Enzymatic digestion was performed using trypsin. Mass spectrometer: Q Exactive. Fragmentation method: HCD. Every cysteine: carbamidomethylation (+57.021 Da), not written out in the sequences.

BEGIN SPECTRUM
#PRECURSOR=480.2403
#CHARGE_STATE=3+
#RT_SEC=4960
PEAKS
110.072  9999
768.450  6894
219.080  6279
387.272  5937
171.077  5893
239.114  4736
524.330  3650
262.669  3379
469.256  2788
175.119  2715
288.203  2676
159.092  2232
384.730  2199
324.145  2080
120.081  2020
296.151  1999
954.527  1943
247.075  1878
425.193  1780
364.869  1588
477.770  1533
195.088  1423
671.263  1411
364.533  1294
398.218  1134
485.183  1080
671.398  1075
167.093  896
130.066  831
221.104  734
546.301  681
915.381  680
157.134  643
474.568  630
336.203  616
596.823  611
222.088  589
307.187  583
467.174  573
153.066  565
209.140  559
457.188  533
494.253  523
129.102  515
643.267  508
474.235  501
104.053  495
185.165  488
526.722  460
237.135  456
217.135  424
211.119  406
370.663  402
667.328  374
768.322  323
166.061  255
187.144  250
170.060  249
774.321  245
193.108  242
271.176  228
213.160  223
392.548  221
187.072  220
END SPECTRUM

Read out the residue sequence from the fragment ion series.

For the precursor at m/z 480.2403 in charge state 3+, the neutral mass is 1437.699 Da.

Start at 19.018 (water plus a proton) and follow the y series from the C-terminus:
y1 175.119: +156.101 = R
y2 288.203: +113.084 = L/I
y3 387.272: +99.069 = V
y4 524.330: +137.058 = H
y5 671.398: +147.068 = F
y6 768.450: +97.052 = P
y7 954.527: +186.077 = W
Last y -> MH+ (whole peptide): 484.18 = residues not identified by this step

b ladder, starting at 1.007 for a proton, read from the N-terminus:
b2 247.075: +246.068 = a gap that could be D + M
b4 485.183: +238.108 = a gap that could be H + T
b5 671.263: +186.080 = W
b7 915.381: +244.118 = a gap that could be F + P, or L/I + M

From these steps alone: <gap 246.068><gap 238.108>WPFHVLR. L stands for leucine or isoleucine, which have the same mass.

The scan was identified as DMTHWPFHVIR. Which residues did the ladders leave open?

- DM: calculated 246.067, observed 246.068
- TH: calculated 238.107, observed 238.108
Calculated mass 1437.698 Da; observed 1437.699 Da.

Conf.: 99%
Assignments:
175.119	y1
288.203	y2
387.272	y3
524.330	y4
262.669	y4²⁺
671.398	y5
336.203	y5²⁺
768.450	y6
384.730	y6²⁺
954.527	y7
477.770	y7²⁺
546.301	y8²⁺
364.533	y8³⁺
596.823	y9²⁺
398.218	y9³⁺
247.075	b2
485.183	b4
671.263	b5
915.381	b7
526.722	b8²⁺
271.176	y2-NH3
469.256	y7-NH3²⁺
467.174	b4-H2O
219.080	a2
457.188	a4
643.267	a5
474.235	precursor-H2O³⁺
474.568	precursor-NH3³⁺
185.165	internal VI-CO
209.140	internal HV-CO
211.119	internal TH-CO
213.160	internal VI
221.104	internal TH-H2O
237.135	internal HV
239.114	internal TH
296.151	internal HW-CO
324.145	internal HW
425.193	internal THW
104.053	Imm-M
110.072	Imm-H
120.081	Imm-F
159.092	Imm-W
364.869	y8³⁺ iso1